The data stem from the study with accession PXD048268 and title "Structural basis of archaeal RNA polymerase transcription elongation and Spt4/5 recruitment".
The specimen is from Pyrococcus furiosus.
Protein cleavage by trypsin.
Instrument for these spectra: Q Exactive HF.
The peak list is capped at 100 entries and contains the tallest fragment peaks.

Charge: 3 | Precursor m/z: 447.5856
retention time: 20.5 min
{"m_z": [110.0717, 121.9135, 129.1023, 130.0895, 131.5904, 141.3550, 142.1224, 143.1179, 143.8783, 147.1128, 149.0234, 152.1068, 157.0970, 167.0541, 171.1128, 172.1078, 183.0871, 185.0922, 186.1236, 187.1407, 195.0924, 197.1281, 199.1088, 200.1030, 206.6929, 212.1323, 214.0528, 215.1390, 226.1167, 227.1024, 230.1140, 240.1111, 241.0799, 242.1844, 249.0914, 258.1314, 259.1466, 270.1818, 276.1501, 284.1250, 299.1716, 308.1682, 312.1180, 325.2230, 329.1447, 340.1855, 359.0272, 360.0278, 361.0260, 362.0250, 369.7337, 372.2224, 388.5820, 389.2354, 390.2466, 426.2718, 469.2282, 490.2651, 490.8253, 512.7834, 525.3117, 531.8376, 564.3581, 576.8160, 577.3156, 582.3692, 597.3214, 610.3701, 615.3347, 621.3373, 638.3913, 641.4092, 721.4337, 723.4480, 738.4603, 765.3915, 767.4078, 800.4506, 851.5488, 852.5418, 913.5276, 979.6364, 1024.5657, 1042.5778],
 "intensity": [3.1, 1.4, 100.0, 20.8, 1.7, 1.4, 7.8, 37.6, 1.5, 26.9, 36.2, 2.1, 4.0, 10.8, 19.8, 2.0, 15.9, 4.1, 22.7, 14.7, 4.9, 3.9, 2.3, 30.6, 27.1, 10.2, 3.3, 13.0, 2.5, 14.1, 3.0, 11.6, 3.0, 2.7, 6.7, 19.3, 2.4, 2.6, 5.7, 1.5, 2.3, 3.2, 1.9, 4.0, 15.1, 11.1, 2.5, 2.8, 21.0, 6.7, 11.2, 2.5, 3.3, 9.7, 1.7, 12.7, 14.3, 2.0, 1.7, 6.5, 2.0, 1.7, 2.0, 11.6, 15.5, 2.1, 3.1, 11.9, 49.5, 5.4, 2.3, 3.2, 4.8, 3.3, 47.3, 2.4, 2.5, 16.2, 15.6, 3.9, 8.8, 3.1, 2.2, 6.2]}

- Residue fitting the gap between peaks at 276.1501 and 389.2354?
  The residue mass of leucine or isoleucine (L/I) is 113.0841, which matches the gap of 113.0853.

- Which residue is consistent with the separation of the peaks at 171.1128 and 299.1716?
  A gap of 128.0588 fits glutamine (Q), residue mass 128.0586.

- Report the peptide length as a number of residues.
  Its length is 12 residues.

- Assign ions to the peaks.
  147.1128 → y1 +K
276.1501 → y2 +E
389.2354 → y3 +L
615.3347 → y5 +PE
308.1682 → y5^2
372.2224 → y6^2 +K
800.4506 → y7 +G
913.5276 → y8 +L
1042.5778 → y9 +E
621.3373 → y11^2 +AQ
171.1128 → b2 +VA
299.1716 → b3 +Q
129.1023 → y1-18
597.3214 → y5-18
1024.5657 → y9-18
512.7834 → y9-18^2
576.8160 → y10-18^2
577.3156 → y10-17^2
143.1179 → a2
329.1447 → internal-AQE
340.1855 → internal-PEL
469.2282 → internal-PELE

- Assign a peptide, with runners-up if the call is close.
  - VAQELGKPELEK (confidence 0.99)

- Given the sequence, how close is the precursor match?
  Calculation gives m/z 447.5855, hence an error of +0.2 ppm.

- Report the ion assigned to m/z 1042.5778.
  m/z: 1042.5778 | Ion: y9 | Description: the last 9 residues (ELGKPELEK), charge 1+